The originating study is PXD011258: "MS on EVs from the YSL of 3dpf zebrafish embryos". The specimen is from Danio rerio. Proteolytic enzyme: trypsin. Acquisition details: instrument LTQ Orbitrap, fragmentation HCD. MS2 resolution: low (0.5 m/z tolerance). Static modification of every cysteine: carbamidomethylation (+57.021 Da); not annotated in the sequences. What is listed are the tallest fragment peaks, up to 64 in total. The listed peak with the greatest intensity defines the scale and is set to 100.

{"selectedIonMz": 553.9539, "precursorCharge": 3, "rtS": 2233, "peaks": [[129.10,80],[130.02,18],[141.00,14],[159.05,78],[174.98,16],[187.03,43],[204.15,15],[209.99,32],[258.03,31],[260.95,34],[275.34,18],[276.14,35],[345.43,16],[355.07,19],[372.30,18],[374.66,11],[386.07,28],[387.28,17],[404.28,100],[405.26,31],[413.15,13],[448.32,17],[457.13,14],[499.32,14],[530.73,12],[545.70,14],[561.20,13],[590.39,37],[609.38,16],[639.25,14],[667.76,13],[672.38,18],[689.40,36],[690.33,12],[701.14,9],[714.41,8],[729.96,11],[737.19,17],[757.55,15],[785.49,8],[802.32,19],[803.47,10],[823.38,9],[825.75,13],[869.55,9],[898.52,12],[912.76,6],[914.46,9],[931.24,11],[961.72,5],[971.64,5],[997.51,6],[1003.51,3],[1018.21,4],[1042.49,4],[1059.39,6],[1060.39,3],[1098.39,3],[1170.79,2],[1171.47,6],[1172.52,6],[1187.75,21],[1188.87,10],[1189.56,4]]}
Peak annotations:
  404.28 y3
  590.39 y5
  689.40 y6
  802.32 y7
  545.70 y9(2+)
  1187.75 y10
  187.03 b2
  258.03 b3
  971.64 b9
  757.55 b14(2+)
  129.10 y1-18
  672.38 y6-17
  785.49 y7-17
  159.05 a2
  405.26 y3 iso1
  690.33 y6 iso1
  803.47 y7 iso1
  1188.87 y10 iso1
Best hit: DAASKPCQIVADTRK
How sure: 99%
Formula: C68H118N22O24S; Calculated mass: 1658.8410 Da; Precursor error: -0.7 ppm; Explained intensity: 49%; Bond coverage: 9 of 14; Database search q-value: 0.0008; Source protein: Elongation factor 2b (eef2b, Q6P3J5); Location: 826-840; Neutral mass: 1658.840 Da; Order not fixed by the main ion series: D1-A2, S4-K5, C7-Q8, A11-D12, T13-R14